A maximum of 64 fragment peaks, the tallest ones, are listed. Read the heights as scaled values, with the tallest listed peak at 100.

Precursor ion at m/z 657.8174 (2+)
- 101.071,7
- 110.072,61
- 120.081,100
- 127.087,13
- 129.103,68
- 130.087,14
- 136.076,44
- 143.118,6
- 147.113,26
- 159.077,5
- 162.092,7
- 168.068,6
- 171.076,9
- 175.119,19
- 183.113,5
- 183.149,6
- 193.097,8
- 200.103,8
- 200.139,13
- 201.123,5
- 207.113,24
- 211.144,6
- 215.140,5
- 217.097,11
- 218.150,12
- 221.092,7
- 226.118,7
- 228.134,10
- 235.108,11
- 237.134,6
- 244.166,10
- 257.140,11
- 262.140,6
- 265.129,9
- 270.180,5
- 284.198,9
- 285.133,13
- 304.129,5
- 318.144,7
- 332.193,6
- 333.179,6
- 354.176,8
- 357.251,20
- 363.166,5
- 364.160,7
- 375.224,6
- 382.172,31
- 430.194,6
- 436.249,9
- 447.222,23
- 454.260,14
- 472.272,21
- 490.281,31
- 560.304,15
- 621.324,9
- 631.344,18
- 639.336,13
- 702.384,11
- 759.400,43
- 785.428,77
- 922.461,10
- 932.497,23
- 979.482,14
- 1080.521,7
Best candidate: FSTGYGAAINN[Deamidated]AK (prob. 70%); alternatively FSTGYGAAIN[Deamidated]NAK (prob. 30%)
The fragments leave the site open.
Protein match: All-trans-retinol dehydrogenase [NAD(+)] ADH4 (ADH4, P08319) | Location: 182-194 | Observed mass: 1313.620 Da
Peaks accounted for, taking the likeliest candidate: 120.081 Imm-F, 129.103 y1-H2O, 130.087 y1-NH3, 136.076 Imm-Y, 147.113 y1, 200.103 internal GAA, 200.139 y2-H2O, 201.123 y2-NH3, 207.113 a2, 217.097 b2-H2O, 218.150 y2, 235.108 b2, 318.144 b3-H2O, 333.179 y3, 363.166 internal YGAA, 430.194 y4-NH3, 447.222 y4, 560.304 y5, 631.344 y6, 702.384 y7, 759.400 y8, 922.461 y9, 979.482 y10, 1080.521 y11

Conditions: Organism(s): Homo sapiens. Fragmentation by HCD.